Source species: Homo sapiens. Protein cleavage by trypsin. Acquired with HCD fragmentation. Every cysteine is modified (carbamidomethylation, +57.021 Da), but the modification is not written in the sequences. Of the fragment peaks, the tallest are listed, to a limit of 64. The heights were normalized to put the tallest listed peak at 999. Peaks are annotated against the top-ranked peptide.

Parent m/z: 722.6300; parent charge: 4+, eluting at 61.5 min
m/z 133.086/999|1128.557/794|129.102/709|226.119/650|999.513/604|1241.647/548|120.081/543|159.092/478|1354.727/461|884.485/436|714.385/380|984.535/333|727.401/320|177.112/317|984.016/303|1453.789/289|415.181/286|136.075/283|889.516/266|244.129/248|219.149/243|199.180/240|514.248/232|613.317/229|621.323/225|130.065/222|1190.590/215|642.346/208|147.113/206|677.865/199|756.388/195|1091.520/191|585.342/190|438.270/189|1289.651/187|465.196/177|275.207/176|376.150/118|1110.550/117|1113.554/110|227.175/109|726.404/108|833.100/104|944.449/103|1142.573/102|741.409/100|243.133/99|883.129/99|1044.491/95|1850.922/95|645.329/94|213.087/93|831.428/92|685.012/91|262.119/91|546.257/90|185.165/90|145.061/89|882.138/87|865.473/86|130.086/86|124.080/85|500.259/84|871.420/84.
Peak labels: 147.11: y1 +K; 275.21: y2 +K; 438.27: y3 +Y; 585.34: y4 +F; 714.39: y5 +E; 884.49: y7 +GI; 999.51: y8 +D; 500.26: y8^2+; 1128.56: y9 +E; 1241.65: y10 +L; 621.32: y10^2+; 1354.73: y11 +L; 677.87: y11^2+; 1453.79: y12 +V; 727.40: y12^2+; 984.02: y16^2+; 145.06: b2 +GS; 244.13: b3 +V; 129.10: y1-H2O; 130.09: y1-NH3; 1110.55: y9-H2O; 226.12: b3-H2O; 1142.57: b20-H2O^2+; 199.18: internal-LL-CO; 227.18: internal-LL; 243.13: internal-LE; 262.12: internal-FN; 415.18: internal-PMW; 514.25: internal-PMWV; 613.32: internal-PMWVV; 726.40: internal-PMWVVL; 120.08: F immonium; 136.08: Y immonium; 159.09: W immonium
Call: GSVFNTWKPMWVVLLEDGIEFYKK picked at isotope +1 - highly likely, 90%
Calculated mass: 2885.4826 Da; Backbone bonds with an ion: 14 of 23; Source protein: Pleckstrin (PLEK, P08567); Residues: 15-38; Measured neutral mass: 2886.491 Da (M+1 peak)